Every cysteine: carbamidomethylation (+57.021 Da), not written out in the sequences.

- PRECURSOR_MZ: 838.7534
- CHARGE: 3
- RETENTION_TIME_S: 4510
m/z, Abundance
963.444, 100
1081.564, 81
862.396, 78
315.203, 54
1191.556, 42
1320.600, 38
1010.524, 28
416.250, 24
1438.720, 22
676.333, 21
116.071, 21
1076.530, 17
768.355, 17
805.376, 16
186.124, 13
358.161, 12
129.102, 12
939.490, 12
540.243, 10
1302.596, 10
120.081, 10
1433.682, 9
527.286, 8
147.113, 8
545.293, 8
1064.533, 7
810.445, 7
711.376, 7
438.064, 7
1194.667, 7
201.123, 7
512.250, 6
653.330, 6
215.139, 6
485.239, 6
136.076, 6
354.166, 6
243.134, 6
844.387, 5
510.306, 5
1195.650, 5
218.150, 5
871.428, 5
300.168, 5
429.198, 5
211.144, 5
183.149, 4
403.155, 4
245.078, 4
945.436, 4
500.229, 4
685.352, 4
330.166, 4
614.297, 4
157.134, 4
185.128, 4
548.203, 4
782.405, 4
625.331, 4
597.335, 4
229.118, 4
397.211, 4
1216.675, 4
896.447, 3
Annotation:
147.113 y1
218.150 y2
315.203 y3
416.250 y4
545.293 y5
676.333 y6
805.376 y7
862.396 y8
963.444 y9
1076.530 y10
1191.556 y11
1320.600 y12
1433.682 y13
186.124 b2
300.168 b3
510.306 b5
597.335 b6
711.376 b7
810.445 b8
939.490 b9
1010.524 b10
1081.564 b11
1438.720 b14
129.102 y1-H2O
201.123 y2-NH3
527.286 y5-H2O
844.387 y8-H2O
945.436 y9-H2O
1302.596 y12-H2O
397.211 b8-NH3²⁺
1064.533 b11-NH3
157.134 internal AI-CO
183.149 internal PI-CO
185.128 internal AI
211.144 internal PI
215.139 internal IT
229.118 internal VE
243.134 internal IE
245.078 internal ED
330.166 internal DIT
358.161 internal IED
429.198 internal AIED
Best match: GKNPISNVEAAIEDITGEMETPAK
Reliability: 0.99
Theoretical neutral mass: 2513.2319 Da
Precursor mass error: +2.6 ppm
Intensity explained: 83%
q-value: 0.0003
Measured neutral mass: 2513.238 Da
Order taken from the database: G1-K2, P4-I5

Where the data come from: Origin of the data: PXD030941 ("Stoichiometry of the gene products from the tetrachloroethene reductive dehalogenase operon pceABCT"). Proteins were proteolysed with trypsin. Which instrument? Orbitrap Exploris 480.